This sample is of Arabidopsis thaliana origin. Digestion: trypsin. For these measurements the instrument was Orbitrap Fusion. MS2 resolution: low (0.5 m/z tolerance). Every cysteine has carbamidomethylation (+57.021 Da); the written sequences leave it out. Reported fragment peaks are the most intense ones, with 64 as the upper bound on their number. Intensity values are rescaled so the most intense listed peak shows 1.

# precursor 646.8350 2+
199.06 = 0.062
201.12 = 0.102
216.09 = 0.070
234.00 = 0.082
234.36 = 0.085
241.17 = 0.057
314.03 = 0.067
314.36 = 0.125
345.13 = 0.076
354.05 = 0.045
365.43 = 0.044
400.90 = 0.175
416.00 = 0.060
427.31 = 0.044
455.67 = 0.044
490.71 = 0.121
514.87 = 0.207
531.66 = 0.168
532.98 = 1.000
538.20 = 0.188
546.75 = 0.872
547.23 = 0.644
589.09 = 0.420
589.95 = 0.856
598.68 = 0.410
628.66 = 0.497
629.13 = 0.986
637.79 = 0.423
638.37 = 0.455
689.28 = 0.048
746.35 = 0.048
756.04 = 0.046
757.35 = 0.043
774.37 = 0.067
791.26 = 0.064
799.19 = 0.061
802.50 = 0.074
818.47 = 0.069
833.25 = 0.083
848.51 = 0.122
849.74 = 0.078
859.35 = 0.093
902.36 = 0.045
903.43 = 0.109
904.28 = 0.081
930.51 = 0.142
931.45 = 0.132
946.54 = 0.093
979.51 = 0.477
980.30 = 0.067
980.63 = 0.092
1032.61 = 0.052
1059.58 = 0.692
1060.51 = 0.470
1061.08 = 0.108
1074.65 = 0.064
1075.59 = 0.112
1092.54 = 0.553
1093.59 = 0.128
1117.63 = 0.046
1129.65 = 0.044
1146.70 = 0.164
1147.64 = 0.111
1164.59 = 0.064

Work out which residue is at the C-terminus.
K, lysine.

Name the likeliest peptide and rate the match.
TVLMNRSQESK
Conf.: 99%

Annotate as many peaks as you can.
201.12 b2+, 216.09 y2-H2O+, 234.36 y2+, 314.36 b3+, 345.13 y3-H2O+, 427.31 b4-H2O+, 546.75 y9++, 637.79 p-H2O++, 802.50 b7+, 848.51 y7+, 930.51 b8+, 979.51 y8+, 1059.58 b9+, 1060.51 b9+ isotope, 1074.65 y9-H2O+, 1075.59 y9-NH3+, 1092.54 y9+, 1093.59 y9+ isotope, 1129.65 b10-NH3+, 1146.70 b10+, 1147.64 b10+ isotope

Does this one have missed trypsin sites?
missed=1; after R6.

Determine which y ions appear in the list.
y2, y7, y8 and y9.